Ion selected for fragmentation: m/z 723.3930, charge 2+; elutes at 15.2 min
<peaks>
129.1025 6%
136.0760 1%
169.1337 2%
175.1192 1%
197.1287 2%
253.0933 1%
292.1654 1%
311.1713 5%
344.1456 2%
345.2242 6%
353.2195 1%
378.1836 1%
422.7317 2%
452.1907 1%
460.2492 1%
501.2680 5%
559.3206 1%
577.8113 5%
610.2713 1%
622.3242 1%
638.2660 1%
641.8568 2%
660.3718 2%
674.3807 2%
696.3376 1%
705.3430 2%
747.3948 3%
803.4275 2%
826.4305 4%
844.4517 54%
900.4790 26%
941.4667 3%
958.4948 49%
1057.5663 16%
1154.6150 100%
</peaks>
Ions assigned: 175.1192 = y1 +R | 345.2242 = y3 +LG | 460.2492 = y4 +D | 559.3206 = y5 +V | 660.3718 = y6 +T | 747.3948 = y7 +S | 844.4517 = y8 +P | 422.7317 = y8++ | 958.4948 = y9 +N | 1057.5663 = y10 +V | 1154.6150 = y11 +P | 577.8113 = y11++ | 641.8568 = y12++ +K | 292.1654 = b2 +YK | 826.4305 = y8-H2O | 941.4667 = y9-NH3 | 169.1337 = internal PV-CO | 197.1287 = internal PV | 311.1713 = internal PVN | 136.0760 = Y immonium
Ranking:
1. YKPVNPSTVDLGR: 99%
Chemical formula: C64H104N18O20
Theoretical neutral mass: 1444.7674 Da
Precursor error: +2.8 ppm
Matched intensity: 83%
Bond coverage: 11 of 12
Observed mass: 1444.771 Da

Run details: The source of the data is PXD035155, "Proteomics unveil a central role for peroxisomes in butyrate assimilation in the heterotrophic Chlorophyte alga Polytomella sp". The sample analysed here came from Polytomella sp. SAG 198.80. Digestion of the proteins employed trypsin. Mass spectrometer used: Q Exactive HF.